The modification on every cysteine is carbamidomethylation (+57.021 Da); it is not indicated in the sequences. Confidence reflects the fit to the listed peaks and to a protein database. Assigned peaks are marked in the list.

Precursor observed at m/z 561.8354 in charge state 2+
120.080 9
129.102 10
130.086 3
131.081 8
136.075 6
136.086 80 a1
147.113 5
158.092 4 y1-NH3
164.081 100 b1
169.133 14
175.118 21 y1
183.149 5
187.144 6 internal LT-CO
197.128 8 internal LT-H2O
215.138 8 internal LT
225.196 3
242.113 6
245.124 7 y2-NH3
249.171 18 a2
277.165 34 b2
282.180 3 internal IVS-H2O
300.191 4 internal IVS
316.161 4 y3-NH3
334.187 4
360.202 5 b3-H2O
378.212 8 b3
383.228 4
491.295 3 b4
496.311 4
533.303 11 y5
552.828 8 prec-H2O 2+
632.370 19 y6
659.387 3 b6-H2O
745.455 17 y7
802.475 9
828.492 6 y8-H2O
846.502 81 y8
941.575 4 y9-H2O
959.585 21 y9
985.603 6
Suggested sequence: (+26.02)-HLTIVSLASR
Probability: 0.85
Close rivals: something else (confidence 0.15)
Calculated mass: 1121.6557 Da
Error: +0.5 ppm
Explained intensity: 83%
Protein match: COP9 signalosome complex subunit 7b (COPS7B, Q9H9Q2)
Position in protein: 98-107
Neutral mass: 1121.656 Da

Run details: The sample material stems from Homo sapiens. Experimental condition: strain: OCI-AML5; material: cells. The sample was digested using trypsin. MS2 spectra: HCD, acquired on Q Exactive HF.